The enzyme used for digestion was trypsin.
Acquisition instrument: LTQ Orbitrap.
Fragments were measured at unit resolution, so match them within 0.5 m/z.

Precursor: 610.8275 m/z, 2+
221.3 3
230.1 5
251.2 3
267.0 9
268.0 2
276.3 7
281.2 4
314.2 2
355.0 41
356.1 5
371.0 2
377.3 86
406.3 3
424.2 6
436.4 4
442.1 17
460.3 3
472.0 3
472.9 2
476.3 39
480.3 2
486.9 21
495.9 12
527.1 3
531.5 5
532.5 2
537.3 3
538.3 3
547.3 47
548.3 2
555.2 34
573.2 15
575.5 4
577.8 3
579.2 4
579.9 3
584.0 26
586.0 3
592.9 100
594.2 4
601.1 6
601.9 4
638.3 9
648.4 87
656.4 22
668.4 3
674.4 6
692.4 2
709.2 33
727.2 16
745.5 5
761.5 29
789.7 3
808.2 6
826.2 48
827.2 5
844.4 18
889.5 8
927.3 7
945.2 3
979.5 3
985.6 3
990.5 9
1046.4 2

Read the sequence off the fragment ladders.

The 2+ precursor ion, m/z 610.8275, has neutral mass 1219.640 Da.

Beginning at water plus a proton (19.018), read the y ions from the C-terminus:
y2 276.3: +257.3 = a gap that could be A + W, or C(+57.02) + P, or E + K/Q, or R + T
y3 377.3: +101.0 = T
y4 476.3: +99.0 = V
y5 547.3: +71.0 = A
y6 648.4: +101.1 = T
y7 761.5: +113.1 = L/I
y8 889.5: +128.0 = K/Q
y9 990.5: +101.0 = T
From the last y ion to the intact peptide (MH+): 230.1 = a gap that could be D + D, or E + T, or M + V

b series | from N-terminus | start H+ (1.007):
b? 460.3: +459.3 = a stretch of undetermined residues
b? 573.2: +112.9 = L/I
b? 674.4: +101.2 = T
b? 745.5: +71.1 = A
b? 844.4: +98.9 = V
How far from the last b ion to MH+ minus water? 358.2 = a stretch of undetermined residues

Reading, N- to C-terminus: <230.1>T(K/Q)LTAVT<257.3> (unresolved stretches are given as masses). Leu and Ile weigh the same, so both are written L.

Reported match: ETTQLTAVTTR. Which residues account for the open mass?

Gap 230.1 -> ET (230.090)
Gap 257.3 -> TR (257.149)
Peptide mass: 1219.641 Da (calculated).

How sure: confident, 99%
Interpreted peaks:
| m/z | ion |
|---|---|
| 276.3 | y2 |
| 314.2 | b3-18 |
| 377.3 | y3 |
| 442.1 | b4-18 |
| 460.3 | b4 |
| 476.3 | y4 |
| 486.9 | y9-18^2+ |
| 495.9 | y9^2+ |
| 547.3 | y5 |
| 548.3 | y5 iso1 |
| 555.2 | b5-18 |
| 573.2 | b5 |
| 648.4 | y6 |
| 656.4 | b6-18 |
| 674.4 | b6 |
| 727.2 | b7-18 |
| 745.5 | b7 |
| 761.5 | y7 |
| 844.4 | b8 |
| 889.5 | y8 |
| 990.5 | y9 |